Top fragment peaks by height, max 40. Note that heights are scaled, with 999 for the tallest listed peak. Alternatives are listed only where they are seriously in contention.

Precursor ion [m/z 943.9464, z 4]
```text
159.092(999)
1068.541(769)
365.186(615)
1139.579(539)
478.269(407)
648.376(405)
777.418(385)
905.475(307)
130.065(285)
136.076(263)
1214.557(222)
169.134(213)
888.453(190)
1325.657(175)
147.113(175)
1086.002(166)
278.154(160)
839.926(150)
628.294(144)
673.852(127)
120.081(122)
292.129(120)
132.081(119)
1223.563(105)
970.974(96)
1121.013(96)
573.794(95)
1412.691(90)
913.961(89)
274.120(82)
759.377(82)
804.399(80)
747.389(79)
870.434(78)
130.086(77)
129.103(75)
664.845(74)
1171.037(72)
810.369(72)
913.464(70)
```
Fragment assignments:
- y1+ +K, 147.11
- y2+ +M, 278.15
- y3+ +S, 365.19
- y4+ +L, 478.27
- y6+ +GI, 648.38
- y7+ +E, 777.42
- y8+ +Q, 905.48
- y9+ +Y, 1068.54
- y10+ +A, 1139.58
- y11+ +W, 1325.66
- y12+ +S, 1412.69
- y1-H2O+, 129.10
- y1-NH3+, 130.09
- y8-NH3+, 888.45
- int. SW, 274.12
- int. YQ, 292.13
- imm(F), 120.08
- imm(Y), 136.08
- imm(W), 159.09
Best hit: [Acetyl]-KGEASDNKLYTVFNAFDDDSTSWAYQEGILSMK
P(correct): 90%
Modifications: acetylation on the N-terminus | Theoretical neutral mass: 3771.7250 Da | Backbone bonds with an ion: 11 of 32 | Protein's organism: Homo sapiens | Measured neutral mass: 3771.756 Da

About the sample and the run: The sample derives from Homo sapiens. enzyme=trypsin. Spectra were acquired by HCD fragmentation.